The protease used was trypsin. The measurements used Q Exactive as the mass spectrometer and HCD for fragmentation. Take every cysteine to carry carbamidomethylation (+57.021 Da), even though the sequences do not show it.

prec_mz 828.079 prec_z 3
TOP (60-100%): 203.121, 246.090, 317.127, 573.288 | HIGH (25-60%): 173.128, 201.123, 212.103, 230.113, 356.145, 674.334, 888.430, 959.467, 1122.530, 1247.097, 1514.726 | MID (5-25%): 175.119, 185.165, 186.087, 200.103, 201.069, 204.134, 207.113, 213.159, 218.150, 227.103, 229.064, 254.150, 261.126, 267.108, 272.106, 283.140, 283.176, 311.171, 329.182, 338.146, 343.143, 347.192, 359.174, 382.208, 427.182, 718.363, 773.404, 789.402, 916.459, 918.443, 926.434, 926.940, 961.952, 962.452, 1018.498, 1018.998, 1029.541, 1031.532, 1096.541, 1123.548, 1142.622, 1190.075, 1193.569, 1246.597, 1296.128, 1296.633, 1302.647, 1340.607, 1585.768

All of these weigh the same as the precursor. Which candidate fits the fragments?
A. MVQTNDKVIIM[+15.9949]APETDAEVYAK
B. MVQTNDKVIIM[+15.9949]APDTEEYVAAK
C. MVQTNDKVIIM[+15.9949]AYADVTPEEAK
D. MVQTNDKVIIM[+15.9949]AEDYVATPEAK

Option: C; peptide: MVQTNDKVIIM[+15.9949]AYADVTPEEAK. b and y ions matched: 8 for A, 8 for B, 14 for C and 9 for D.

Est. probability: 99%
Explained peaks: y2 at 218.150; y3 at 347.192; y5 at 573.288; y6 at 674.334; y7 at 773.404; y8 at 888.430; y9 at 959.467; y10 at 1122.530; y11 at 1193.569; y12 at 1340.607; b3 at 359.174; b8 at 916.459; b9 at 1029.541; b10 at 1142.622; y2-NH3 at 201.123; y3-H2O at 329.182; a2 at 203.121; int. PEE at 356.145; int. PEEA at 427.182